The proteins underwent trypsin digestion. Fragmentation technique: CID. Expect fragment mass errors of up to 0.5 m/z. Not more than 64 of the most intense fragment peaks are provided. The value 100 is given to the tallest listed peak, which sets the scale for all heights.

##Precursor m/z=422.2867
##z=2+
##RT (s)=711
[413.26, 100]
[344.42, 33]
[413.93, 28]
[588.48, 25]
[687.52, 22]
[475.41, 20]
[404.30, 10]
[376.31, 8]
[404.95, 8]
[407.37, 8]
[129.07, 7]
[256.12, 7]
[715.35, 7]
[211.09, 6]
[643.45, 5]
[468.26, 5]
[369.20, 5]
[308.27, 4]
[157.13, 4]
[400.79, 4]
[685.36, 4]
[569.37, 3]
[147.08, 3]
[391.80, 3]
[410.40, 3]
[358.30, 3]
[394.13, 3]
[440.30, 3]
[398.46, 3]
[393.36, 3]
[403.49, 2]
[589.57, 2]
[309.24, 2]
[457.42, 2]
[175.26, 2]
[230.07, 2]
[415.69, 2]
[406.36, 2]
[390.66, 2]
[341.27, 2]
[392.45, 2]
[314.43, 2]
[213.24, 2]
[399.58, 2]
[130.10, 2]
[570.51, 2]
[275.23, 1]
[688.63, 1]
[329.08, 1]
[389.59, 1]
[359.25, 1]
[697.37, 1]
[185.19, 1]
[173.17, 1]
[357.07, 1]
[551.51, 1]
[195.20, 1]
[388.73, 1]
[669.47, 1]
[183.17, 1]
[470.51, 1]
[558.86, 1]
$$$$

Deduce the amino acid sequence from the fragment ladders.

Converting the precursor at m/z 422.2867 (2+) to neutral mass gives 842.559 Da.

y ions read from the C-terminal end; the starting point is water plus a proton (19.018):
y1 147.08: +128.06 = K/Q
y3 376.31: +229.23 = possibly D + N, or K/Q + T
y4 475.41: +99.10 = V
y5 588.48: +113.07 = L/I
y6 687.52: +99.04 = V
Difference between MH+ and the last y ion: 156.05 = possibly R, or G + V

Take a proton (1.007) as the start and read the b series from the N-terminus:
b? 157.13: +156.12 = possibly R, or G + V
b? 256.12: +98.99 = V
b? 369.20: +113.08 = L/I
b? 468.26: +99.06 = V
b? 569.37: +101.11 = T
Subtract the last b ion from the whole peptide (MH+, less water): 256.19 = tentatively K/Q + K/Q

Between the cleavages of b 569.37 and y 147.08, by the precursor mass: 128.12 = K/Q

What the steps support is {156.12}VLVT(K/Q)(K/Q); they leave the rest open. Read L as L or I.

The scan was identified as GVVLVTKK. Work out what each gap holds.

- GV: calculated 156.090, observed 156.12
Its calculated mass is 842.559 Da, and the precursor gives 842.559.

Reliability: 99%
Matched peaks:
- 147.08: y_1
- 157.13: b_2
- 256.12: b_3
- 344.42: y_6 2+
- 358.30: y_3-H2O
- 369.20: b_4
- 376.31: y_3
- 413.26: precursor-H2O 2+
- 440.30: a_5
- 457.42: y_4-H2O
- 468.26: b_5
- 475.41: y_4
- 569.37: b_6
- 588.48: y_5
- 589.57: y_5 iso1
- 687.52: y_6
- 688.63: y_6 iso1